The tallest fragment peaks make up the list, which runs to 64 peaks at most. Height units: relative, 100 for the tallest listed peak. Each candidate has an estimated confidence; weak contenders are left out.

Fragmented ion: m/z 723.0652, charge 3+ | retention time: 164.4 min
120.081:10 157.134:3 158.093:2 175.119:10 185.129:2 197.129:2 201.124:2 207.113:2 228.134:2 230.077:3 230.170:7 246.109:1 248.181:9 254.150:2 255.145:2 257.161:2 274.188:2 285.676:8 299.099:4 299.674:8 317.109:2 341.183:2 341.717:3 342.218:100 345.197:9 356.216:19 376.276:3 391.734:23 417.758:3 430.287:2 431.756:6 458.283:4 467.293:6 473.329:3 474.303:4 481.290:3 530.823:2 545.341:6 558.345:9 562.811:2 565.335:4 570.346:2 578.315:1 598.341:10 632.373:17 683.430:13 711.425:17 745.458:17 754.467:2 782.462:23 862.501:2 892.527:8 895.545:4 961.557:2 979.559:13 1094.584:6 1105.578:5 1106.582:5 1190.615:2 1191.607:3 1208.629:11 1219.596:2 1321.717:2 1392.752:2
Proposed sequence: (tmt)-DLM(ox)GLAINDSFLSASLVR (confidence 90%)
Calculated mass: 2166.1557 Da; Precursor mass error: +8.3 ppm; Matched intensity: 43%; Bond coverage: 14 of 17; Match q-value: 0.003; From protein: NACHT, LRR and PYD domains-containing protein 2 (NLRP2, Q9NX02); Position in protein: 700-717; Species: Homo sapiens; Observed mass: 2166.174 Da; Order not fixed by the main ion series: M3-L5, S15-L16
Ions assigned:
120.081 imm F
158.093 y1-NH3
175.119 y1
230.170 intact tag
246.109 int SAS
257.161 y2-NH3
274.188 y2
299.099 int NDS-H2O
317.109 int NDS
345.197 b1
430.287 a2
458.283 b2
474.303 y4
545.341 y5
598.341 b4-CH4SO
632.373 y6
711.425 b5-CH4SO
745.458 y7
782.462 b6-CH4SO
892.527 y8
895.545 b7-CH4SO
979.559 y9
1094.584 y10
1190.615 y11-H2O
1191.607 y11-NH3
1208.629 y11
1321.717 y12
1392.752 y13

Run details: Sample organism: Homo sapiens. Sample conditions: material: lung tissue; clinical group: never-smoker lung adenocarcinoma without EGFR or ALK alteration; extract: tryptic peptides, high-pH reversed-phase fraction, global proteome; fraction: 15. The sample was digested using trypsin. Instrument used: Q Exactive. Fragmentation used: HCD.